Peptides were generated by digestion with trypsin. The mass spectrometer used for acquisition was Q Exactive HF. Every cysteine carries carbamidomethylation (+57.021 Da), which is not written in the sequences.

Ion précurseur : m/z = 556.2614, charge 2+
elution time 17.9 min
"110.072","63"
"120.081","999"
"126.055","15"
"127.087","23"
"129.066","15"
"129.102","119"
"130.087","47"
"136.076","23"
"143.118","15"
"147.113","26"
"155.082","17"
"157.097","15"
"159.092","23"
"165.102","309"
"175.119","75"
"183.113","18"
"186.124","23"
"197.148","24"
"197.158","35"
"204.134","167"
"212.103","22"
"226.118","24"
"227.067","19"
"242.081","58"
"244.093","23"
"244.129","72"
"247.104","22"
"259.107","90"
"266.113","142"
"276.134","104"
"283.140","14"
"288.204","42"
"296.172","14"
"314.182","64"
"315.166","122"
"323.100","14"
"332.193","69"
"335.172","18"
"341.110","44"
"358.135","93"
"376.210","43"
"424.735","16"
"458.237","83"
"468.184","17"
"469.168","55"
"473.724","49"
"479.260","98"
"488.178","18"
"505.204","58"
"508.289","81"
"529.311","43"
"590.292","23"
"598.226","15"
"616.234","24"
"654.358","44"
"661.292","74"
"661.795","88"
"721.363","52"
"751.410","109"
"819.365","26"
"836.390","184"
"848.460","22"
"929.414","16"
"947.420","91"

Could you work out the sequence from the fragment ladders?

Neutral mass 1110.508 Da (precursor m/z 556.2614, 2+).

Reading the y ions from the C-terminus, with water plus a proton (19.018) as the start:
y1 147.113: +128.095 = K
y2 204.134: +57.021 = G
y3 332.193: +128.059 = Q
y4 479.260: +147.067 = F
y6 721.363: +242.103 = possibly N + Q
y7 836.390: +115.027 = D
MH+ minus the last y ion: 275.13 = possibly F + Q, or K + M(+15.99)

b series, read from the N-terminus, starting from a proton (1.007):
b2 276.134: +275.127 = possibly F + Q, or K + M(+15.99)
b4 505.204: +229.070 = possibly D + N

Given the precursor mass, the b ion at 505.204 and the y ion at 721.363 break bonds that are 114.04 apart: N
Given the precursor mass, the b ion at 505.204 and the y ion at 479.260 break bonds that are 128.06 apart: Q

Result: [275.127]DNQFQGK, incomplete where a mass is shown.

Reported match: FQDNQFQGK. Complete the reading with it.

Gap 275.127 -> FQ (275.127)
The whole peptide comes to 1110.509 Da, against 1110.508 measured.

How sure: 0.99
Assignments: y(1) 147.11; y(2) 204.13; y(3) 332.19; y(4) 479.26; y(6) 721.36; y(7) 836.39; b(2) 276.13; b(4) 505.20; y(1)-H2O 129.10; y(1)-NH3 130.09; y(2)-H2O 186.12; y(3)-H2O 314.18; y(3)-NH3 315.17; y(5)-NH3 590.29; y(7)-NH3 819.37; y(8)-NH3 947.42; y(8)-H2O 2+ 473.72; b(2)-NH3 259.11; b(4)-NH3 488.18; b(5)-NH3 616.23; QD internal 244.09; QDN internal 358.14; imm(F) 120.08